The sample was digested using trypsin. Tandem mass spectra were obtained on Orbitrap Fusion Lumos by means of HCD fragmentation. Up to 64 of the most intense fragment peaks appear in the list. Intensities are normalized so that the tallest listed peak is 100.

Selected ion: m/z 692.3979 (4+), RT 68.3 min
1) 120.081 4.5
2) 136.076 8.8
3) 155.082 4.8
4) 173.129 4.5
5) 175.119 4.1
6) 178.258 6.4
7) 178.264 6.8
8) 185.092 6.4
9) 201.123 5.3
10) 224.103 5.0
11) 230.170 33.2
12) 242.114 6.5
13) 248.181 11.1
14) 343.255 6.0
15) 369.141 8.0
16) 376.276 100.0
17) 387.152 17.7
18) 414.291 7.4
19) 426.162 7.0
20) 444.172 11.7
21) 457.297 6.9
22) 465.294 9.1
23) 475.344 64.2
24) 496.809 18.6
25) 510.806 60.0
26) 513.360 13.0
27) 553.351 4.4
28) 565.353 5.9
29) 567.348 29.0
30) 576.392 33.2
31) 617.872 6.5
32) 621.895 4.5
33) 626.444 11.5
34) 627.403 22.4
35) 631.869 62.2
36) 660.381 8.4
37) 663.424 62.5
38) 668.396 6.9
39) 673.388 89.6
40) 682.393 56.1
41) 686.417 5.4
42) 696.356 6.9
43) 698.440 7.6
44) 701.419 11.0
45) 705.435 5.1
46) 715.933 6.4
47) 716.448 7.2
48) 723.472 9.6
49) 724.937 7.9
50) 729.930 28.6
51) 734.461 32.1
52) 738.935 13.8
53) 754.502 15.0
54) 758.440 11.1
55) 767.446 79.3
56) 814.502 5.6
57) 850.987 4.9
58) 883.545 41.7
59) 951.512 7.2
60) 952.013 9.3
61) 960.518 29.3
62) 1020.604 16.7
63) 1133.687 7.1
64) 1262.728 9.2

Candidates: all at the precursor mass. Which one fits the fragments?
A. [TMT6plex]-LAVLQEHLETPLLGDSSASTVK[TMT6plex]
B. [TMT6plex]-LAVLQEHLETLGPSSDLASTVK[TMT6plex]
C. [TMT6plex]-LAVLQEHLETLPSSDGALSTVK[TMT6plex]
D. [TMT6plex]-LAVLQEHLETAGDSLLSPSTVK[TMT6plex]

B ([TMT6plex]-LAVLQEHLETLGPSSDLASTVK[TMT6plex]). Count the b and y ions that match: 18 for A, 21 for B, 19 for C and 18 for D.

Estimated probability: 0.99
Peak labels: 376.276 -> y1+; 673.388 -> b10-H2O++; 767.446 -> b12++; 475.344 -> y2+; 663.424 -> y4+; 631.869 -> b9++; 510.806 -> b7++; 682.393 -> b10++; 883.545 -> b6+; 576.392 -> y3+; 230.170 -> cleaved tag; 734.461 -> y5+; 960.518 -> b16++; 567.348 -> b8++; 729.930 -> b11-H2O++; 387.152 -> int PSSD; 1020.604 -> b7+; 754.502 -> b5+; 738.935 -> b11++; 513.360 -> b3+; 626.444 -> b4+; 758.440 -> b12-H2O++; 952.013 -> b16-NH3++; 1262.728 -> b9+; 414.291 -> b2+; 716.448 -> y5-H2O+; 951.512 -> b16-H2O++; 1133.687 -> b8+; 242.114 -> int GPS; 185.092 -> int PS; 343.255 -> b1+; 201.123 -> int TV; 224.103 -> int GPS-H2O; 155.082 -> int GP; 173.129 -> int TV-CO